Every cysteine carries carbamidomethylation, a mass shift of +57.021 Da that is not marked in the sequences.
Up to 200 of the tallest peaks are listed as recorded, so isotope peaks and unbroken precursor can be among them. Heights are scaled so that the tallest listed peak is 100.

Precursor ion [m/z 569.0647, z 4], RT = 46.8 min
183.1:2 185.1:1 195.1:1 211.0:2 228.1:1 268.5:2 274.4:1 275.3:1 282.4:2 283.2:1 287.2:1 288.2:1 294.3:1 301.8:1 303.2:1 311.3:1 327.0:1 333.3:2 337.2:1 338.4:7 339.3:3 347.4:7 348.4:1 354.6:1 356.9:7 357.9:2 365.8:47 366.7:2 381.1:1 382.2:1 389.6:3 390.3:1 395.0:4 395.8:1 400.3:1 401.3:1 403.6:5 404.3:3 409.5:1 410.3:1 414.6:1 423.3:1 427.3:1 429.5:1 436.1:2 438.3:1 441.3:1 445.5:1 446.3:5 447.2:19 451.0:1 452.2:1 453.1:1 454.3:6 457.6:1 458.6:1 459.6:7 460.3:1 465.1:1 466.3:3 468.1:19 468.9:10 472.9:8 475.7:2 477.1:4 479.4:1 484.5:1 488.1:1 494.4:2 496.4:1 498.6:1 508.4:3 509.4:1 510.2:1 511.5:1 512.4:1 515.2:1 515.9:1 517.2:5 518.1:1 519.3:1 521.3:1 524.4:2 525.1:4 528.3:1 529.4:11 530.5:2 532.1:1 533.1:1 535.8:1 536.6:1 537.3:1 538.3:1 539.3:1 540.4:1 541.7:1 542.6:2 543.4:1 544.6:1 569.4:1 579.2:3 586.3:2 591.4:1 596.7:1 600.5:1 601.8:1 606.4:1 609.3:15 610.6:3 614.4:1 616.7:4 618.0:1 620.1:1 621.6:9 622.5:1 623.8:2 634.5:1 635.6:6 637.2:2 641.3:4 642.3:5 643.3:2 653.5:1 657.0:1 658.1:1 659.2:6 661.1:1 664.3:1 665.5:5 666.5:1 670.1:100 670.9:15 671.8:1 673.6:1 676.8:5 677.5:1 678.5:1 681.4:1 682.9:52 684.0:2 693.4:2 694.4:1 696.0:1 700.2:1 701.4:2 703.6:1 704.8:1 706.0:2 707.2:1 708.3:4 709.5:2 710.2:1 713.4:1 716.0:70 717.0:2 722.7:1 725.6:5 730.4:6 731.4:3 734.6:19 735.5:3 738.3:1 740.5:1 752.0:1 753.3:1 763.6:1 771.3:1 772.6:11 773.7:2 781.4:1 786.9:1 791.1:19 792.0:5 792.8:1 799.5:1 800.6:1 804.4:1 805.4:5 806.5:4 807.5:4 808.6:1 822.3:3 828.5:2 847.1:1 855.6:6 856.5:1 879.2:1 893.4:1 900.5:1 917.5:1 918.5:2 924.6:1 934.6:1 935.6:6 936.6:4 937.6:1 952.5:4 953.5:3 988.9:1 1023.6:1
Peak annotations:
- 446.3: y4
- 730.4: y6
- 365.8: y6^2
- 529.4: y9^2
- 621.6: y11^2
- 670.1: y12^2
- 447.2: y12^3
- 734.6: y13^2
- 791.1: y14^2
- 855.6: y15^2
- 952.5: y17^2
- 682.9: y19^3
- 716.0: y20^3
- 935.6: b9
- 468.1: b9^2
- 609.3: b12^2
- 772.6: b15^2
- 731.4: y6 M+1
- 936.6: b9 M+1
Sequence: KVAAGHELQ(deam)PLAIVDQRPSSR
Confidence: 0.98
Elemental formula: C98H165N31O31
Monoisotopic mass: 2272.2288 Da
Precursor error: +0.4 ppm
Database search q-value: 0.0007
Neutral mass: 2272.230 Da
Order taken from the database: G5-H6, L11-A12, I13-D15, Q16-R17, P18-R21

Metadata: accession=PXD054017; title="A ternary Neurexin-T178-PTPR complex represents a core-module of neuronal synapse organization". Species listed for the study: Mus musculus and Rattus norvegicus. Protease for the digest: trypsin. Fragmentation was carried out by CID. MS2 resolution: low (0.5 m/z tolerance).